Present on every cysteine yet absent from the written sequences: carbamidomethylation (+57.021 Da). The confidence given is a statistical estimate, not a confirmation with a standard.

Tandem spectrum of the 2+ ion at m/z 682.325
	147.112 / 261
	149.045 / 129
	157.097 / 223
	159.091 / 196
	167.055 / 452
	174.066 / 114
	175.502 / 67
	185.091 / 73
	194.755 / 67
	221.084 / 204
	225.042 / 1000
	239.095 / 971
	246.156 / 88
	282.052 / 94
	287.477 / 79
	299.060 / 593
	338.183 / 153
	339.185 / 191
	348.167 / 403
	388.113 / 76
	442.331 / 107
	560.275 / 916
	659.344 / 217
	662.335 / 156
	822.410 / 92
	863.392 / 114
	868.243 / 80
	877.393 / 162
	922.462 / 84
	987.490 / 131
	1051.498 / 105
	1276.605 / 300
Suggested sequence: SPQEM(+15.99)IDELSAK
Conf.: very strong, 99%
Alternatives: none
Calculated mass: 1362.6337 Da
Matched intensity: 15%
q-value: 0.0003
From protein: Nuclear anchorage protein 1 (anc-1, Q9N4M4)
Measured neutral mass: 1362.635 Da
Residues the ladder does not order: M5-I6, D7-A11
What each peak is:
y11	1276.605
y1	147.112
a2	157.097
y6	662.335
y9	1051.498
y8	922.462
b2	185.091

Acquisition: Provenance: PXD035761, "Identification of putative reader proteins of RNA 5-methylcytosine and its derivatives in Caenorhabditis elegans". The analysed material came from Caenorhabditis elegans. Experimental condition: material: whole worm lysate, RNA bait pulldown; time: gravid adult; medium: NGM plates with E. coli HB101. The proteins underwent trypsin digestion. The instrument in this experiment was Q Exactive. Note that fragments of known charge are reported as if singly charged.